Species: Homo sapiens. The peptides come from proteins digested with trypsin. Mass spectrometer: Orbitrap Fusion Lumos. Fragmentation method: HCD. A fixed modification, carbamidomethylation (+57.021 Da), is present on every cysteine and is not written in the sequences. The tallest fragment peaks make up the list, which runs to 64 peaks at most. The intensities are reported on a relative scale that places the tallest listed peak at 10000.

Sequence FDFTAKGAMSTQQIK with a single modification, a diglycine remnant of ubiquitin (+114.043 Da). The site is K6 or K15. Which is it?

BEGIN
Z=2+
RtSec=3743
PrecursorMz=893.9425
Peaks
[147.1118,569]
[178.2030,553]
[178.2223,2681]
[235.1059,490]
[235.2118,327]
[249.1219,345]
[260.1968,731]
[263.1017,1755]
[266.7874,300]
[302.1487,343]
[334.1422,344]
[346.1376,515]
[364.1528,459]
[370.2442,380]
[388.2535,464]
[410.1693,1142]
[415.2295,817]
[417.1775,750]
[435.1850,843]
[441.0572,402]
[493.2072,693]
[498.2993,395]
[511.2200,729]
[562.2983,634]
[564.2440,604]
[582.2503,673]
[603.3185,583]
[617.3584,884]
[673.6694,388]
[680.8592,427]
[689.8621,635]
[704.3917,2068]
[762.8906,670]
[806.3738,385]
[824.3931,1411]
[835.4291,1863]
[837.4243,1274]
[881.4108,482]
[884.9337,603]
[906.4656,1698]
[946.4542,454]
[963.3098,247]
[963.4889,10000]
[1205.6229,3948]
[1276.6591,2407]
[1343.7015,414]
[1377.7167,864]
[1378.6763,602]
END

A modification at K6 accounts for y6 at 704.3917, y7 at 835.4291 and y9 at 963.4889, whereas one at K15 does not. The residue carrying it is K6: FDFTAK[+114.0429]GAMSTQQIK.

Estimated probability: 99%
Ions assigned:
963.49,y9
1205.62,y10
1276.66,y11
704.39,y6
835.43,y7
263.10,b2
906.47,y8
824.39,b6
410.17,b3
617.36,y5
1377.72,y12
435.19,internal DFTA
415.23,internal TAK[+114.0429]
260.20,y2
511.22,b4
493.21,b4-H2O
582.25,b5
762.89,y13^2
562.30,internal FTAK[+114.0429]
564.24,b5-H2O
884.93,precursor-H2O^2
603.32,y10^2
147.11,y1
235.11,a2
881.41,b7
388.25,y3
946.45,y9-NH3
498.30,y4-H2O
806.37,b6-H2O
370.24,y3-H2O
249.12,internal FT